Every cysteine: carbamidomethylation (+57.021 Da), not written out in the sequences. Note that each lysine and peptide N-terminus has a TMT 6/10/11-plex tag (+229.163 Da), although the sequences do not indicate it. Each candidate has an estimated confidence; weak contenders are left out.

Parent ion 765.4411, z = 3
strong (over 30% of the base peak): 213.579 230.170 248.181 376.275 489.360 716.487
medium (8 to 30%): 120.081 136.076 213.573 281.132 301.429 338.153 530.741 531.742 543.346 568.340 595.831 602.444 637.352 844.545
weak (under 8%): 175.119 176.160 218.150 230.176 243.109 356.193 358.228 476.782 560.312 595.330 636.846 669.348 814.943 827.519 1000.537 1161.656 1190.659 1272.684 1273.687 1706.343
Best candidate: QARPTYATAM(ox)LQNLLK isolated at M+1
Reliability: 0.65
Lower-ranked matches: Q(deam)ARPTYATAM(ox)LQNLLK (0.20); something else (0.15)
Protein's organism: Mus musculus
Measured neutral mass: 2293.301 Da (M+1 peak)
Peaks accounted for (top candidate): y1 +K 376.275; y2 +L 489.360; y3 +L 602.444; y4 +N 716.487; y5 +Q 844.545; b1 +Q 358.228; b9++ 595.330; y5-NH3 827.519; b3-NH3 568.340; b7-NH3 1000.537; b10-CH4SO 1272.684; int. QN 243.109; int. LQN 356.193; Imm-Y 136.076; tag ion 230.170; b9++ iso1 595.831; b10-CH4SO iso1 1273.687

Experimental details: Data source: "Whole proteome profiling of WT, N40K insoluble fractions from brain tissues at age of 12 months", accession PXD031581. Source species: Mus musculus. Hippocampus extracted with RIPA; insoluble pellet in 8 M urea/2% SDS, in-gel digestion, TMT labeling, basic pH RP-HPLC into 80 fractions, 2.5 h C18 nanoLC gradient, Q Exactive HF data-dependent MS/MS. Recorded for this sample: run type: fraction series; material: hippocampus; time: 12 months of age; extract: RIPA-insoluble fraction (8 M urea, 2% SDS); tmt mix: wild type and N40K transgenic; fraction: 32. Enzyme used for proteolysis: trypsin. How were the spectra acquired? On Q Exactive HF, using HCD.